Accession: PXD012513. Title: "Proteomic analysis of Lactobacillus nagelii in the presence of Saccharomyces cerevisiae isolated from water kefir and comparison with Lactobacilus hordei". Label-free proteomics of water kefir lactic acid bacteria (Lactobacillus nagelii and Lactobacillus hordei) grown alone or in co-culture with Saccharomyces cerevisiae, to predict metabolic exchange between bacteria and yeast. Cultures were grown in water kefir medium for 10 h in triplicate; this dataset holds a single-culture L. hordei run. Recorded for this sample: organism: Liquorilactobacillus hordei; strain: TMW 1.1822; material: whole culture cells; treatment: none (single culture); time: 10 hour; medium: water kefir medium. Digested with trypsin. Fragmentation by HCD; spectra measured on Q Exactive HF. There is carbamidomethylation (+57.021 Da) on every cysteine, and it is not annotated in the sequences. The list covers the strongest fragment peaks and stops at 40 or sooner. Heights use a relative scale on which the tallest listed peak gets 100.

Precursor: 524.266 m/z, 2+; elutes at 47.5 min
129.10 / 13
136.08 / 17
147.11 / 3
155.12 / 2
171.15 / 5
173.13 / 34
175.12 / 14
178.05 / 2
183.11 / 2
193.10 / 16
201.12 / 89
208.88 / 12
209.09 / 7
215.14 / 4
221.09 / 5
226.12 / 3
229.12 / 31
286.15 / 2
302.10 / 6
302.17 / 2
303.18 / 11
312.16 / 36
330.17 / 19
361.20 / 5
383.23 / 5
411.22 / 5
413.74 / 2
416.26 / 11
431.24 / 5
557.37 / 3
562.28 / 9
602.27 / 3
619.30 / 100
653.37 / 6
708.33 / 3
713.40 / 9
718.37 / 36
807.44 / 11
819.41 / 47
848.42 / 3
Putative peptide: DITVGMQQR [99%]
Molecular formula: C42H74N14O15S; Calculated mass: 1046.5179 Da; Intensity explained: 69%; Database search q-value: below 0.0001; Protein: Heme ABC transporter ATP-binding protein (BSQ49_11375, A0A3Q8CAG3); Species: Liquorilactobacillus hordei; Observed mass: 1046.517 Da
Ion assignments: 619.30 -> y5, 201.12 -> a2, 819.41 -> y7, 718.37 -> y6, 312.16 -> b3-H2O, 229.12 -> b2, 330.17 -> b3, 175.12 -> y1, 303.18 -> y2, 562.28 -> y4, 411.22 -> b4-H2O, 431.24 -> y3, 215.14 -> internal IT, 602.27 -> y5-NH3, 302.17 -> a3, 286.15 -> y2-NH3